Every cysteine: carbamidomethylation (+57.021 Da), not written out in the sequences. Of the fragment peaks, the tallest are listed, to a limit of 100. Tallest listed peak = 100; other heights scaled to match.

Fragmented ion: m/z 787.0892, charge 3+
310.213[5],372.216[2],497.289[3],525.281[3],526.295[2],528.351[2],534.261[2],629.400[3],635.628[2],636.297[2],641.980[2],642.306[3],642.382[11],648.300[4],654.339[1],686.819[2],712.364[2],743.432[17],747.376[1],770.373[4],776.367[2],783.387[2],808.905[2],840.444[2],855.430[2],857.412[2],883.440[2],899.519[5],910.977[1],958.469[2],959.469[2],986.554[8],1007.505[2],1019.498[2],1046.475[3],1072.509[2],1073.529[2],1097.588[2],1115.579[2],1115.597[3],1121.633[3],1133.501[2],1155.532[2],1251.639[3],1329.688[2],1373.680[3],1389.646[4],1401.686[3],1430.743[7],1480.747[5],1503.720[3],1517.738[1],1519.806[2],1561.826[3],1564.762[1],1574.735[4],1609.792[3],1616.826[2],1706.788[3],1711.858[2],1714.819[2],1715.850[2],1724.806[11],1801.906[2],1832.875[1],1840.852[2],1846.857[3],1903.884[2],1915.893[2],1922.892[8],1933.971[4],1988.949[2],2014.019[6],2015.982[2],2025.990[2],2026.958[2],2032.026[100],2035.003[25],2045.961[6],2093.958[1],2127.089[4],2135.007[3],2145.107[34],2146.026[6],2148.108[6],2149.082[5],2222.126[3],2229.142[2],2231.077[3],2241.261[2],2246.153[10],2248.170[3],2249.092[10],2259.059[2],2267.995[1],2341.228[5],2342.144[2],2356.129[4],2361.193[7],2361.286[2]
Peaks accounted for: {"y6": 642.382, "y7 +T": 743.432, "y7^2": 372.216, "y9 +GV": 899.519, "y10 +S": 986.554, "y11 +E": 1115.597, "y14 +KEF": 1519.806, "y19": 2032.026, "y20 +L": 2145.107, "y21 +T": 2246.153, "b6": 654.339, "b8 +SV": 840.444, "b10 +KE": 1097.588, "b12 +FE": 1373.680, "b14 +SG": 1517.738, "b15 +V": 1616.826, "b15^2": 808.905, "y17-H2O": 1801.906, "y18-NH3^2": 959.469, "y19-H2O": 2014.019, "y19-H2O^2": 1007.505, "y20-H2O": 2127.089, "y21-NH3": 2229.142, "b3-H2O": 310.213, "b19-NH3": 2025.990}
Proposed peptide: ITLPDNSVKEFESGVTPLDVAK [high, 99%]
Chemical formula: C105H171N25O36; Monoisotopic mass: 2358.2319 Da; Precursor mass error: +5.9 ppm; Intensity explained: 48%; Protein: Threonine--tRNA ligase (thrS, A0A3M7LC46); Observed mass: 2358.246 Da; Residues whose order the peaks leave open: P4-N6, S7-V8, K9-E10, P17-K22

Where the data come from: The sample analysed here came from Chryseobacterium nematophagum. Recorded for this sample: material: culture supernatant (secreted proteins); time: overnight culture; extract: TCA precipitation. Proteins were cut into peptides with trypsin. Instrument used: timsTOF HT.